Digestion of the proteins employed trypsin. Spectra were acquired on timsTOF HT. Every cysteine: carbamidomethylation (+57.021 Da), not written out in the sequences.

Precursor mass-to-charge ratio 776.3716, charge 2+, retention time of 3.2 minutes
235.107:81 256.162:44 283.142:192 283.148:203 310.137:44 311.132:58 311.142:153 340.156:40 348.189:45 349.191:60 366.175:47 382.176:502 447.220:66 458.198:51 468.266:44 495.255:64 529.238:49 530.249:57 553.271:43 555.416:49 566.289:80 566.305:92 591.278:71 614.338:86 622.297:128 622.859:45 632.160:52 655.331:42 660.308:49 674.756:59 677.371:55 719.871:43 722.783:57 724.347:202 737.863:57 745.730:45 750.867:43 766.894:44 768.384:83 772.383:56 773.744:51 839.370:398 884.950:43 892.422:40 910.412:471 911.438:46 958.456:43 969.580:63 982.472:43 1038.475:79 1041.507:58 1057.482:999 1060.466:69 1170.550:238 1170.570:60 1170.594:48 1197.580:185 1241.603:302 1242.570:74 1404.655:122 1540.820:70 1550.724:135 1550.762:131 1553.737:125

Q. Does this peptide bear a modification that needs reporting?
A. The answer is no.

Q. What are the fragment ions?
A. 724.347 -> y6, 839.370 -> y7 +D, 910.412 -> y8 +A, 1057.482 -> y9 +F, 529.238 -> y9++, 1170.570 -> y10 +L, 1241.603 -> y11 +A, 1404.655 -> y12 +Y, 311.142 -> b2 +FY, 382.176 -> b3 +A, 495.255 -> b4 +L, 1060.466 -> b9, 911.438 -> b8-H2O, 283.142 -> a2, 235.107 -> int(YA), 348.189 -> int(YAL)

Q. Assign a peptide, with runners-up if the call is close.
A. FYALFADTMVMSR
Posterior probability: 0.99